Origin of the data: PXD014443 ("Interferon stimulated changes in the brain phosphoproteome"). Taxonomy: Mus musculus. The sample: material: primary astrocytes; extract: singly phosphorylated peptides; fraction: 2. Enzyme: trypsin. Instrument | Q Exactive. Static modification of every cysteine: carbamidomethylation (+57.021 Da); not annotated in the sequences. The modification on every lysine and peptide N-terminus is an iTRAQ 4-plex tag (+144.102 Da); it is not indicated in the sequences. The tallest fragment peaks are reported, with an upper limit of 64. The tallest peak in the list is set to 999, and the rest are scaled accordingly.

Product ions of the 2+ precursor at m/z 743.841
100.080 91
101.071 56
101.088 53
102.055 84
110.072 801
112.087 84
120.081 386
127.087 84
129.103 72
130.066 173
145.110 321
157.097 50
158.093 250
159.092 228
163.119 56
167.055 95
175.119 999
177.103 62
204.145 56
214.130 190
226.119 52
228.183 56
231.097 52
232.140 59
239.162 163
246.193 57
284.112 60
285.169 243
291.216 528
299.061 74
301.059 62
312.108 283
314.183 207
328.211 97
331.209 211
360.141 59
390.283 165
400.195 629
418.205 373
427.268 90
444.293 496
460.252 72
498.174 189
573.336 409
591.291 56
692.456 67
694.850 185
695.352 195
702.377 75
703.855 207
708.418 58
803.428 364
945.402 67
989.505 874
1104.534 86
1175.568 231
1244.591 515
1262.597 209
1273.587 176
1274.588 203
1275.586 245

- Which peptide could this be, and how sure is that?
  1) S[Phospho]ADWTEELGVR | very strong, 99%

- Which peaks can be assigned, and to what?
  102.055 immonium E
112.087 immonium R-17
129.103 internal-GV-28
145.110 tag ion
157.097 internal-GV
158.093 y1-17
159.092 immonium W
175.119 y1
231.097 internal-TE
284.112 a1
285.169 b2-98
312.108 b1
314.183 y3-17
331.209 y3
360.141 internal-TEE
400.195 b3-98
427.268 y4-17
444.293 y4
498.174 b3
573.336 y5
694.850 precursor-98^2+
695.352 precursor-98^2+ M+1
702.377 y6
803.428 y7
945.402 b7-98
989.505 y8
1104.534 y9
1175.568 y10

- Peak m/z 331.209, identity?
  The ion at m/z 331.209 is y3, corresponding to the last 3 residues (GVR), charge 1+.

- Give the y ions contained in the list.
  y1, y3, y4, y5, y6, y7, y8, y9 and y10.

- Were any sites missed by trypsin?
  The peptide contains none.